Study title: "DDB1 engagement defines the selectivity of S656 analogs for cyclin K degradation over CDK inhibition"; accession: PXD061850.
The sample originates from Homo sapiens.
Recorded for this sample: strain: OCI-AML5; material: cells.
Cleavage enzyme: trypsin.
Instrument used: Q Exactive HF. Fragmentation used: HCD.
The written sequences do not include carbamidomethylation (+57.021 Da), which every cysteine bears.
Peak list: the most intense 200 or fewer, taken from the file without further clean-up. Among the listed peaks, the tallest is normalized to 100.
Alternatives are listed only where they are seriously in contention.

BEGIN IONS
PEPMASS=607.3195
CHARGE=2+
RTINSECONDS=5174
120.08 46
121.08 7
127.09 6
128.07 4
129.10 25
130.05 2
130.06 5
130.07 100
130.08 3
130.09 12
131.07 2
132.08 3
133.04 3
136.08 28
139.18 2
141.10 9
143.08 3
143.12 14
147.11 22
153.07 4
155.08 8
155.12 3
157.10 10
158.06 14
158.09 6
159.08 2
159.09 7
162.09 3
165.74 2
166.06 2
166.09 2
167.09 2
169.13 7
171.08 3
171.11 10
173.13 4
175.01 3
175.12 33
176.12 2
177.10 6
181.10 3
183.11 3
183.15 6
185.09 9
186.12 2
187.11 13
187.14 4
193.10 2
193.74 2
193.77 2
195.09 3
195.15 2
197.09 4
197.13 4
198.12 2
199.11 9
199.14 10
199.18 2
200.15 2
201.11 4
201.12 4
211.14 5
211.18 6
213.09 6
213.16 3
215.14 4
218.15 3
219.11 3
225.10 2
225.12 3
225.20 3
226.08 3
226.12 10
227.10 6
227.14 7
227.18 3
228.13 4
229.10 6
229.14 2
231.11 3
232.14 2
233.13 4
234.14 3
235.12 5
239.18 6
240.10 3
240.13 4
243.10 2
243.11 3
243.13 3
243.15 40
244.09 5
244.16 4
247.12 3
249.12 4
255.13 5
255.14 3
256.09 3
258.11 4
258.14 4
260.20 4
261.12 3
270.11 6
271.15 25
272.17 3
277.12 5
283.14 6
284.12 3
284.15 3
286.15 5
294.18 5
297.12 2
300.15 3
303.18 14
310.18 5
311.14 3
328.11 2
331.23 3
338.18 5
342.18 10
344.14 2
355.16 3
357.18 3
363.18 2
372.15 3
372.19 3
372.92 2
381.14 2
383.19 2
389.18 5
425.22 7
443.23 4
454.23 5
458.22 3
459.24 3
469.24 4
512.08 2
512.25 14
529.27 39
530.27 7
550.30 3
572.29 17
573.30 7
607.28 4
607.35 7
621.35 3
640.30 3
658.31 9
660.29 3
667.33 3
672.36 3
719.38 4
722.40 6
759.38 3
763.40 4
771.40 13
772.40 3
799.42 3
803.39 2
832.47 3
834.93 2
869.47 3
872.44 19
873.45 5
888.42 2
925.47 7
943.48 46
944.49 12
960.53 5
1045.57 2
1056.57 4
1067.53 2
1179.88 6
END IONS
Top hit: (+26)-MLATLEPEQR (85%)
Mods: an acetaldehyde adduct on the N-terminus
Calculated mass: 1212.6173 Da
Mass error: +5.9 ppm
Explained intensity: 42%
Bonds covered: 8 of 9
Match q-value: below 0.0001
Observed mass: 1212.624 Da
Interpreted peaks: a1 at 130.07, a1 isotope at 131.07, b1 at 158.06, y1-NH3 at 158.09, y1 at 175.12, y1 isotope at 176.12, int. TL-CO at 187.14, int. TL-H2O at 197.13, int. EP-CO at 199.11, int. TL at 215.14, int. LE-H2O at 225.12, int. EP at 227.10, int. EQ-H2O at 240.10, int. LE at 243.13, a2 at 243.15, a2 isotope at 244.16, int. EQ at 258.11, b2 at 271.15, y2-NH3 at 286.15, y2 at 303.18, b3 at 342.18, int. PEQ at 355.16, b4-H2O at 425.22, b4 at 443.23, y4-NH3 at 512.25, y4 at 529.27, y4 isotope at 530.27, y5-H2O at 640.30, y5 at 658.31, y6 at 771.40, y6 isotope at 772.40, y7 at 872.44, y7 isotope at 873.45, y8-H2O at 925.47, y8 at 943.48, y8 isotope at 944.49, y9 at 1056.57